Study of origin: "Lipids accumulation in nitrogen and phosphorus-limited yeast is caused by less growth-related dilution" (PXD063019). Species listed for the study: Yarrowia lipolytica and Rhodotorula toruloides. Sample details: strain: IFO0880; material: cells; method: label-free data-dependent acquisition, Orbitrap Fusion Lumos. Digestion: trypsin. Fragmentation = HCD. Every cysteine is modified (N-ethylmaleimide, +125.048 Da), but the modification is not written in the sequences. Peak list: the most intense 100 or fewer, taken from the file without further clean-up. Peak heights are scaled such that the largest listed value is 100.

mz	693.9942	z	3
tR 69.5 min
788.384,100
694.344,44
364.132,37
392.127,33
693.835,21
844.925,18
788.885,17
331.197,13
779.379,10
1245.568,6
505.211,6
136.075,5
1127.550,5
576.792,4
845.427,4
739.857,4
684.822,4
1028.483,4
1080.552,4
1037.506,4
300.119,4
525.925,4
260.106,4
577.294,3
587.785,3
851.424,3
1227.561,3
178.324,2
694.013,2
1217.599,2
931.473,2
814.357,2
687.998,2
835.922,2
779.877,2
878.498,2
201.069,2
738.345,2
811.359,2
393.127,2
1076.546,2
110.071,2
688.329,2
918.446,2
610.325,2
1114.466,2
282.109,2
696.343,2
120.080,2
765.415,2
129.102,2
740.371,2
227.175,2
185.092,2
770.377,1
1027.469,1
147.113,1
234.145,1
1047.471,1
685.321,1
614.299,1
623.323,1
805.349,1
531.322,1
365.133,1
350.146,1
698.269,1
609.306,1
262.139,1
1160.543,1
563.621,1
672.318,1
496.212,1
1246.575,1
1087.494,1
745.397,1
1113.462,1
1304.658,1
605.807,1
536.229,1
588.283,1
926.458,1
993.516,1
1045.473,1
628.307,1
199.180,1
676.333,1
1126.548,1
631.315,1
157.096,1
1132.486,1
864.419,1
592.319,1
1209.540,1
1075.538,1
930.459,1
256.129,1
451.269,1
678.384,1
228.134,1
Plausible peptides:
1. CYIPSSSHSDLSFSLPSK (0.99)
Calculated monoisotopic mass: 2078.9619 Da
Precursor error: -0.5 ppm
Explained intensity: 63%
Bonds covered: 16 of 17
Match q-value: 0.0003
Residues whose order the peaks leave open: S14-L15
Peaks accounted for: y1 at 147.11, y2 at 234.15, y3 at 331.20, y5 at 531.32, y6 at 678.38, y7 at 765.42, y8 at 878.50, y9 at 993.52, y10 at 1080.55, y11 at 1217.60, y11++ at 609.31, y12 at 1304.66, y13++ at 696.34, y14++ at 739.86, y15++ at 788.38, y15+++ at 525.93, y16++ at 844.93, y16+++ at 563.62, y17++ at 926.46, b2 at 392.13, b3 at 505.21, y1-H2O at 129.10, y3-H2O++ at 157.10, y15-H2O++ at 779.38, y16-H2O++ at 835.92, a1 at 201.07, a2 at 364.13, precursor-H2O+++ at 688.00, internal PS at 185.09, internal PSSSH at 496.21, imm(H) at 110.07, imm(F) at 120.08, imm(Y) at 136.08, a2 isotope at 365.13, b2 isotope at 393.13, precursor-H2O+++ isotope at 688.33, y15-H2O++ isotope at 779.88, y15++ isotope at 788.89, y16++ isotope at 845.43